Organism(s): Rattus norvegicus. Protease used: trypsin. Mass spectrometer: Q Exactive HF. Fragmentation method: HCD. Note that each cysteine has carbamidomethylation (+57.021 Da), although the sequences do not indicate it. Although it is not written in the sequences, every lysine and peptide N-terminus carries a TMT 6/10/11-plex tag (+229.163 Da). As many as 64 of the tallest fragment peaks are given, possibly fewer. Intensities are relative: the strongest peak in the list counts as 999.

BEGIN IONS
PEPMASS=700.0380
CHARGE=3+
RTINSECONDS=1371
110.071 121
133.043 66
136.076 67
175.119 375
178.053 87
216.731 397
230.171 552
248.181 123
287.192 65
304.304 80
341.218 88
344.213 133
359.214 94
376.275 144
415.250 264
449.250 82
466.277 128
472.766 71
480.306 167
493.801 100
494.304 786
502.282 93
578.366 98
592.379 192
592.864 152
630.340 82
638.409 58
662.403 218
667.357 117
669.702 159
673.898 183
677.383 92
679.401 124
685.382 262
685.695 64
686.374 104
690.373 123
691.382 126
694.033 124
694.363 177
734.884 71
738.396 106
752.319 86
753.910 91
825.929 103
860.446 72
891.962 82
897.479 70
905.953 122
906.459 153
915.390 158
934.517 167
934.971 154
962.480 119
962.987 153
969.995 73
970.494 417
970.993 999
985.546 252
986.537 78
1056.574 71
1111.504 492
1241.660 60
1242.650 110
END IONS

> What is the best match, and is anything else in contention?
{"GSGAQKPVYCGSCLR": "high, 99%"}

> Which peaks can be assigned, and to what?
immonium C(cam) at 133.043; immonium Y at 136.076; y1 at 175.119; tag ion at 230.171; b1 at 287.192; b6++ at 494.304; b4 at 502.282; b5 at 630.340; b9++ at 673.898; prec-H2O+++ at 694.033; prec-NH3+++ at 694.363; y10++ at 734.884; y6 at 752.319; b10++ at 753.910; b13++ at 905.953; y14++ at 906.459; y7 at 915.390; y9 at 1111.504
Likely also present: NAPPEPVPPPR (2+), giving b2 at 415.250; y4 at 466.277; y6 at 662.403; b5 at 738.396; b7 at 934.517; y9 at 985.546